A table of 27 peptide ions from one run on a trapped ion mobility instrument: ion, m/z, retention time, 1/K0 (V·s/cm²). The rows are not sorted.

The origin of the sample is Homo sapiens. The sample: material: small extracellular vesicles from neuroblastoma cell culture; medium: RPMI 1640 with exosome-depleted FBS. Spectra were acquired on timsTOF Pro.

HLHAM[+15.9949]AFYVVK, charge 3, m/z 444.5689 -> 1/K0 0.830, RT 18.1 min
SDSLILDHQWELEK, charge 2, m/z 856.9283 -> 1/K0 1.115, RT 35.2 min
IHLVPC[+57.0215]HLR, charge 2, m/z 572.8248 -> 1/K0 0.914, RT 16.2 min
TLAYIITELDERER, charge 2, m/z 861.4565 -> 1/K0 1.108, RT 40.0 min
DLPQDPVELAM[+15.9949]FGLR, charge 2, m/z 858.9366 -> 1/K0 1.069, RT 49.7 min
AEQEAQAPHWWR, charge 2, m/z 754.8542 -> 1/K0 0.989, RT 22.6 min
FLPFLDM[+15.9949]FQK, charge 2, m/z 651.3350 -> 1/K0 0.944, RT 49.4 min
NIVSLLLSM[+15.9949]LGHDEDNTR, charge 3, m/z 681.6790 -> 1/K0 0.932, RT 54.5 min
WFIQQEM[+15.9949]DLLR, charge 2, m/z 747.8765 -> 1/K0 1.051, RT 43.2 min
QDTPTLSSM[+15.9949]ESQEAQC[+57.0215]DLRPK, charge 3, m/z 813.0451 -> 1/K0 0.962, RT 16.6 min
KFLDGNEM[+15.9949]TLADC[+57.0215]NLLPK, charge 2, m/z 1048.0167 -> 1/K0 1.168, RT 36.0 min
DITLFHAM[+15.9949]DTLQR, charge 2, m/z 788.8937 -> 1/K0 1.054, RT 32.6 min
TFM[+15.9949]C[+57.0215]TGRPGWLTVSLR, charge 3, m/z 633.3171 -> 1/K0 0.861, RT 35.9 min
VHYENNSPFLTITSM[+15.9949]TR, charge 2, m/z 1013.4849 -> 1/K0 1.162, RT 30.7 min
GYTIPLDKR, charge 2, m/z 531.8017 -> 1/K0 0.892, RT 18.8 min
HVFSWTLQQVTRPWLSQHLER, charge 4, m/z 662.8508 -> 1/K0 0.914, RT 42.2 min
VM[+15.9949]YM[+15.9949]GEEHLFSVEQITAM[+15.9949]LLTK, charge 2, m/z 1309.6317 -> 1/K0 1.348, RT 52.0 min
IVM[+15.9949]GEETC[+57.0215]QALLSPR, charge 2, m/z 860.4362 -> 1/K0 1.097, RT 27.0 min
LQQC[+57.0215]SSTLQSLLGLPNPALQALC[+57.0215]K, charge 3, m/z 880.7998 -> 1/K0 1.003, RT 55.1 min
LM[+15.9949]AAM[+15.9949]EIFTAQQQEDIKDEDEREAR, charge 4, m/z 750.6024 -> 1/K0 0.974, RT 26.7 min
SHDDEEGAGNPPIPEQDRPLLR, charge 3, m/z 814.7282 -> 1/K0 0.886, RT 24.4 min
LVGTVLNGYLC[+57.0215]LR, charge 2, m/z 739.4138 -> 1/K0 1.026, RT 44.3 min
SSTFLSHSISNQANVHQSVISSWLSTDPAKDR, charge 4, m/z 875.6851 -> 1/K0 1.082, RT 37.2 min
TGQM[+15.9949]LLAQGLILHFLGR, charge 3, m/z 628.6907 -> 1/K0 0.923, RT 54.6 min
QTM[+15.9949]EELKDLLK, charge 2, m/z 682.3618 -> 1/K0 1.003, RT 26.7 min
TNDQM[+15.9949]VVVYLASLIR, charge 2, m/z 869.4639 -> 1/K0 1.087, RT 55.8 min
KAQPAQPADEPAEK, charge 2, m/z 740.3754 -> 1/K0 0.984, RT 9.2 min